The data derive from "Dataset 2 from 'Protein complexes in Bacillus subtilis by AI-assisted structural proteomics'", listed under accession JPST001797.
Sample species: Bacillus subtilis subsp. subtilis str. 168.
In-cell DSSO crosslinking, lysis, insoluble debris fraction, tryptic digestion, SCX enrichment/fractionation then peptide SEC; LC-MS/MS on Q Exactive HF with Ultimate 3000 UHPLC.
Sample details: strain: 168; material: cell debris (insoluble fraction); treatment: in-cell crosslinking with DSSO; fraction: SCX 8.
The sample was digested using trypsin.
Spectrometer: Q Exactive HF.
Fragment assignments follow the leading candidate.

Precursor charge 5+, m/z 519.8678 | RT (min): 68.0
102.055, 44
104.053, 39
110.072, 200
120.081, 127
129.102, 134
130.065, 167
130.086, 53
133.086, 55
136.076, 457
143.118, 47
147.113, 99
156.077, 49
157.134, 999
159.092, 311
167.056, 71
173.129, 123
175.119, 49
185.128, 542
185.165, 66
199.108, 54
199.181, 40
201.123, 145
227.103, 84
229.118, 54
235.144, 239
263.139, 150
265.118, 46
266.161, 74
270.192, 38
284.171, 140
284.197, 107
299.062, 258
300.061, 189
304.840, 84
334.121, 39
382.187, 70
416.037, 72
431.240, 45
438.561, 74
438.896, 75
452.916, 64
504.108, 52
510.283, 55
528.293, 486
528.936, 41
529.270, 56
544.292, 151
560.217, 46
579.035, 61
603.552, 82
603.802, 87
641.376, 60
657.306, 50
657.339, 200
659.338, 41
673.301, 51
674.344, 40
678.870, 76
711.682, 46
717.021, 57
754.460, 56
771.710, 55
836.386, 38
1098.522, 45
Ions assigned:
147.11	y1 +K
284.17	y2 +H
431.24	y3 +F
528.29	y4 +P
641.38	y5 +L
754.46	y6 +L
544.29	y8^2 +WM[+15.9949]
657.34	y10^2 +PE
438.56	y10^3
717.02	y18^3
185.13	b2 +AI
284.20	b3 +V
129.10	y1-H2O
130.09	y1-NH3
266.16	y2-H2O
510.28	y4-H2O
157.13	a2
173.13	int(VT-CO)
199.11	int(TP)
201.12	int(VT)
227.10	int(PE)
235.14	int(VY-CO)
263.14	int(VY)
334.12	int(WM[+15.9949])
382.19	int(PFH)
560.22	int(PEWM[+15.9949])
673.30	int(PEWM[+15.9949]L)
102.06	imm E
104.05	imm M
110.07	imm H
120.08	imm F
136.08	imm Y
159.09	imm W
438.90	y10^3 M+1
Best hit: AIVYENGPHVTTPEWM[+15.9949]LLPFHK
Confidence: 0.98
Modifications: oxidation on M16; Monoisotopic mass: 2594.2992 Da; Share of listed intensity explained: 72%; Bonds covered: 11 of 21; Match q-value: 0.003; Protein match: Aerobic glycerol-3-phosphate dehydrogenase (glpD, P18158); Taxon: Bacillus subtilis; Measured neutral mass: 2594.303 Da; Stretches of unproven order: A1-I2, E5-T12, P13-E14, W15-M16